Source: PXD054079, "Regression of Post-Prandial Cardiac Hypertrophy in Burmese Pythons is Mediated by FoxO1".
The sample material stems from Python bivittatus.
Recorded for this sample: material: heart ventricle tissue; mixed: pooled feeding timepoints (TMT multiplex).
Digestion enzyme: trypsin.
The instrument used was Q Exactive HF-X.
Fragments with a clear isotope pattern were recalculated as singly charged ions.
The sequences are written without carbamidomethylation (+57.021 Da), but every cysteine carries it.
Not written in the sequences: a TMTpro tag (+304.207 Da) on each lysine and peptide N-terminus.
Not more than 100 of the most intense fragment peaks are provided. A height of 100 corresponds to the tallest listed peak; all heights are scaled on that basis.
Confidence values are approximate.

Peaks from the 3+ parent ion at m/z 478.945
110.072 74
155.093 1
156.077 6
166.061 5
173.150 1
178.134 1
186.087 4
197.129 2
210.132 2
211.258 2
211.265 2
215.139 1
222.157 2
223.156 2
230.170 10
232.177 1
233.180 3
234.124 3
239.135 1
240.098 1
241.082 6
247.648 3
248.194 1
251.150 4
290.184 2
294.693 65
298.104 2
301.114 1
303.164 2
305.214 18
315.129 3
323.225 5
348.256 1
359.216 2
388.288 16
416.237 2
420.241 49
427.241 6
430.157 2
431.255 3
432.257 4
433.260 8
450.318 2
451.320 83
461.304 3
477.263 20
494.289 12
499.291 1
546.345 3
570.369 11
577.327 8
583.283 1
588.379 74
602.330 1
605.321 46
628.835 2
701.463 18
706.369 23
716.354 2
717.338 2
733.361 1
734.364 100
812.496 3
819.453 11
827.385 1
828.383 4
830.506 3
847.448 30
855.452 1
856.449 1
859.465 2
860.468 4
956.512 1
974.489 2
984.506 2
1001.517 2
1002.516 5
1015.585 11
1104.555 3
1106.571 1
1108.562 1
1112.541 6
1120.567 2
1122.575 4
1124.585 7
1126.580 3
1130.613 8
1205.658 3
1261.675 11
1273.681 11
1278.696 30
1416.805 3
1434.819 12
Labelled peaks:
451.320  y1
588.379  y2
294.693  y2²⁺
701.463  y3
830.506  y4
1015.585  y6
420.241  b1
477.263  b2
605.321  b3
734.364  b4
847.448  b5
984.506  b6
570.369  y2-H2O
812.496  y4-H2O
499.291  y6-H2O²⁺
716.354  b4-H2O
717.338  b4-NH3
577.327  a3
706.369  a4
819.453  a5
956.512  a6
1434.819  prec
186.087  int(GQ)
223.156  int(IH-CO)
251.150  int(IH)
315.129  int(GQE)
110.072  imm. H
305.214  whole tag
Putative IDs:
#1 N(deam)GQEIHK | 0.99
Modified residues: deamidation on N1
Elemental formula: C50[13C]14H105N13[15N]4O19
Matched intensity: 73%
Bonds covered: 6 of 6
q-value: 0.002
Protein's organism: Python bivittatus